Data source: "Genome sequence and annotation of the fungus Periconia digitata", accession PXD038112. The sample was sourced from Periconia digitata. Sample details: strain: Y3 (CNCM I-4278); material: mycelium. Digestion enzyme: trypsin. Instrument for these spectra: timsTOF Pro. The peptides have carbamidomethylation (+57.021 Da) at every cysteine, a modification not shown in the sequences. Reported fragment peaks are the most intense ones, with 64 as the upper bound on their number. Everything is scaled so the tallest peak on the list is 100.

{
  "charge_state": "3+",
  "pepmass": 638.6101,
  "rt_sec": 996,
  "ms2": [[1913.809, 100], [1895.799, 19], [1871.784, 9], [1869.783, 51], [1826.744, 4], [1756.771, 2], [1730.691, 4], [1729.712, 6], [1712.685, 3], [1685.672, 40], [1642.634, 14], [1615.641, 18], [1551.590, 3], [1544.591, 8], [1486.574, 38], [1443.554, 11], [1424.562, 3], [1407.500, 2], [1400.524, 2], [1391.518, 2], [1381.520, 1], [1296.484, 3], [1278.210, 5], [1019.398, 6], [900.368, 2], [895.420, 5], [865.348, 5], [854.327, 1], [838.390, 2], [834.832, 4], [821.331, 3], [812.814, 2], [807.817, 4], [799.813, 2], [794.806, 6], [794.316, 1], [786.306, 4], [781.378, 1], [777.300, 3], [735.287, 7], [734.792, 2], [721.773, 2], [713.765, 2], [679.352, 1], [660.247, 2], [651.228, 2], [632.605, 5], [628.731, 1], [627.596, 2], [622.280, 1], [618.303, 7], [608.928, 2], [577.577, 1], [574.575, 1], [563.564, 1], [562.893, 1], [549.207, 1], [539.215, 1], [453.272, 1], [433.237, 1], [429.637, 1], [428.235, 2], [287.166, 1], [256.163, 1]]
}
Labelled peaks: 433.237 [y4], 781.378 [y7 +YNA], 838.390 [y8 +G], 895.420 [y9 +G], 1486.574 [y15], 794.316 [y16(2+) +T], 1729.712 [y18 +AA], 865.348 [y18(2+)], 256.163 [b3 +ALA], 1019.398 [b11], 1296.484 [b14 +GGY], 287.166 [y3-18], 651.228 [y13-17(2+)], 734.792 [y15-18(2+)], 735.287 [y15-17(2+)], 821.331 [y17-17(2+)], 1712.685 [y18-17], 632.605 [precursor-18(3+)], 1913.809 [precursor]
Peptide: ALAATPAPTGDGGYNAQGTK, carrying an iron(III) ion in place of three protons (+52.911 Da) at an undetermined site
Match confidence: 0.40
Also possible: nothing close